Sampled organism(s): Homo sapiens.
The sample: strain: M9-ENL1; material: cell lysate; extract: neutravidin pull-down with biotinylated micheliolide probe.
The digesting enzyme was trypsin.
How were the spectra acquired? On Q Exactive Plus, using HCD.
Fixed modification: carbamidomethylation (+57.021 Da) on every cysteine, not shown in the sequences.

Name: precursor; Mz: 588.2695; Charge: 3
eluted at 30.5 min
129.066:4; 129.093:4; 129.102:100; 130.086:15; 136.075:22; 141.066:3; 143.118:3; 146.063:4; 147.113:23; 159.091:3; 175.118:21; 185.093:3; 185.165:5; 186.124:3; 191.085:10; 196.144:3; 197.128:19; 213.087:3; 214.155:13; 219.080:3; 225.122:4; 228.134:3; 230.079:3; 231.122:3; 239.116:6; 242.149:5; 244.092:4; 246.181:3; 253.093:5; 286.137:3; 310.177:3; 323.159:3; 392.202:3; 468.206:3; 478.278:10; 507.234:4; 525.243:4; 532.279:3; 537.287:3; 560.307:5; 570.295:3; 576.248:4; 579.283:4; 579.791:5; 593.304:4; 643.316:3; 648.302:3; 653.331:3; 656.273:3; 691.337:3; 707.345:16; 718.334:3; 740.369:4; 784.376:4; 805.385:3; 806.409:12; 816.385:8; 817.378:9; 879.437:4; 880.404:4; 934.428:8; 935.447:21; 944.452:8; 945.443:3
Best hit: MSGKHDVGAYM(ox)LM(ox)YK - 99%
Matched intensity: 43%
Backbone bonds with an ion: 7 of 14
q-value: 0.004
Protein: DNA-dependent protein kinase catalytic subunit (PRKDC, P78527)
Neutral mass: 1761.787 Da
Peaks accounted for: y1-H2O at 129.102 | y1-NH3 at 130.086 | Imm-Y at 136.075 | y1 at 147.113 | a2 at 191.085 | b2 at 219.080 | y2 at 310.177 | y4 at 570.295 | y5-CH4SO at 653.331 | b6 at 656.273 | y14-CH4SO++ at 784.376 | y14++ at 816.385 | y6 at 880.404 | y8-CH4SO at 944.452